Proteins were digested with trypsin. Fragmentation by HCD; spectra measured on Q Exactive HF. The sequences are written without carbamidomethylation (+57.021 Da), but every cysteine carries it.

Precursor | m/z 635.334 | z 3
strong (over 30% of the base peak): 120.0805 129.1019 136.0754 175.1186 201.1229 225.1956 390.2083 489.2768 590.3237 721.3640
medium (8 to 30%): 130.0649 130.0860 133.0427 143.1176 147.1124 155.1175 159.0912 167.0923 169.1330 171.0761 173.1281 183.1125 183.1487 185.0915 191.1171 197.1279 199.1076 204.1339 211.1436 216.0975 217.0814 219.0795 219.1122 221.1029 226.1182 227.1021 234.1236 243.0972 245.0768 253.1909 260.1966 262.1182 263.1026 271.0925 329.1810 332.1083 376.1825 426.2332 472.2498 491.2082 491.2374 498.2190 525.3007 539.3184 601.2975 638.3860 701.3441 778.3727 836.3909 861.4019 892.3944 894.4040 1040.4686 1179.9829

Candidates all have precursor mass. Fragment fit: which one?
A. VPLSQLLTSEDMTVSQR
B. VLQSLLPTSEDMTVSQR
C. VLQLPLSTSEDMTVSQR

A, namely VPLSQLLTSEDMTVSQR.

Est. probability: 99%
Peak identities:
- 175.1186: y1
- 590.3237: y5
- 390.2083: y3
- 489.2768: y4
- 721.3640: y6
- 836.3909: y7
- 638.3860: b6
- 197.1279: b2
- 539.3184: int. PLSQL
- 525.3007: b5
- 329.1810: int. LSQ
- 169.1330: a2
- 426.2332: int. PLSQ
- 332.1083: int. SED
- 472.2498: y4-NH3